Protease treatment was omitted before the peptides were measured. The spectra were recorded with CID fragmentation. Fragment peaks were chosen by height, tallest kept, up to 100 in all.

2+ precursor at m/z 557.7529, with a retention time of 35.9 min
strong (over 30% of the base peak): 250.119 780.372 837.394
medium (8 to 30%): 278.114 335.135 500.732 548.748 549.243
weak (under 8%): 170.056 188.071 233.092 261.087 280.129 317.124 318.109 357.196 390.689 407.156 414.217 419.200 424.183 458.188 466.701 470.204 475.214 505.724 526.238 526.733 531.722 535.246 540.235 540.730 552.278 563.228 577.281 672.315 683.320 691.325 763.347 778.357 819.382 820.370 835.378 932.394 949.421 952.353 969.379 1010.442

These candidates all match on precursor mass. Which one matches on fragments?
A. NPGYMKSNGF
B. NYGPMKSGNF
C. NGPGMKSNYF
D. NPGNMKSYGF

B

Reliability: very strong
Ion assignments: 250.119 is a(2), 261.087 is b(2)-NH3, 278.114 is b(2), 280.129 is y(2), 317.124 is b(3)-H2O, 318.109 is b(3)-NH3, 335.135 is b(3), 357.196 is int(PMK), 390.689 is y(7)(2+), 407.156 is y(4)-NH3, 414.217 is int(GPMK), 419.200 is y(8)(2+), 424.183 is y(4), 466.701 is b(9)-NH3(2+), 475.214 is b(9)(2+), 500.732 is y(9)(2+), 548.748 is precursor-H2O(2+), 549.243 is precursor-NH3(2+), 552.278 is y(5), 563.228 is b(5), 683.320 is y(6), 691.325 is b(6), 763.347 is y(7)-NH3, 778.357 is b(7), 780.372 is y(7), 819.382 is y(8)-H2O, 820.370 is y(8)-NH3, 835.378 is b(8), 837.394 is y(8), 932.394 is b(9)-NH3, 949.421 is b(9)